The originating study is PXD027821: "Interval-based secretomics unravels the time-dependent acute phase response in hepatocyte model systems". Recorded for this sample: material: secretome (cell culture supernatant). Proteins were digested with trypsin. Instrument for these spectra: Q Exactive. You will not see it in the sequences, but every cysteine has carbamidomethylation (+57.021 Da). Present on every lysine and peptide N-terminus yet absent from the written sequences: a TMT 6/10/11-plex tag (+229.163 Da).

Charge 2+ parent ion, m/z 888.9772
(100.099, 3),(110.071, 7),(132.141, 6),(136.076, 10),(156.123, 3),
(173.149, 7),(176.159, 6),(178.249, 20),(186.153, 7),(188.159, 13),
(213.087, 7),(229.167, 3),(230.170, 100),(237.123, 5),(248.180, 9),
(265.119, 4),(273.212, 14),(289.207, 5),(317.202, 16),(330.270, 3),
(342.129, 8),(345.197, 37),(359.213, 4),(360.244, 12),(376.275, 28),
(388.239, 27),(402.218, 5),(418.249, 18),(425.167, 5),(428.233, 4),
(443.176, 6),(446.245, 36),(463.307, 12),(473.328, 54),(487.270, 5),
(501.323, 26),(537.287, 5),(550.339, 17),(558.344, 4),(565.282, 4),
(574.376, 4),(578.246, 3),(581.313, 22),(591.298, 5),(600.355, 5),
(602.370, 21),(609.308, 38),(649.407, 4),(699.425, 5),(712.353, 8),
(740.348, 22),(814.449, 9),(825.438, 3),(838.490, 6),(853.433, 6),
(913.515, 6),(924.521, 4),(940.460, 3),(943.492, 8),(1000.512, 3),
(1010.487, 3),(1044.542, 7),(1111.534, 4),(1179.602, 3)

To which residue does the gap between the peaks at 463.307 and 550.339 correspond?
The gap equals 87.032 and corresponds to serine (S), which has a residue mass of 87.032.

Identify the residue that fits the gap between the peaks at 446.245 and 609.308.
The residue mass of tyrosine (Y) is 163.063, which matches the gap of 163.063.

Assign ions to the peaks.
immonium Y	136.076
cleaved tag	230.170
a1+	317.202
b1+	345.197
y1+	376.275
a2+	418.249
b2-H2O+	428.233
b2+	446.245
y2+	463.307
y3+	550.339
a3+	581.313
b3-H2O+	591.298
b3+	609.308
y4+	649.407
a4+	712.353
b4+	740.348
a5+	825.438
b5+	853.433
y7+	924.521
b6+	940.460

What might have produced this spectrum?
DTYMLSSTVSSK
Probability: 0.99
Other possibilities: nothing close

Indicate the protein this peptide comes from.
Phosphopentomutase (PGM2, Q96G03), residues 371 to 382.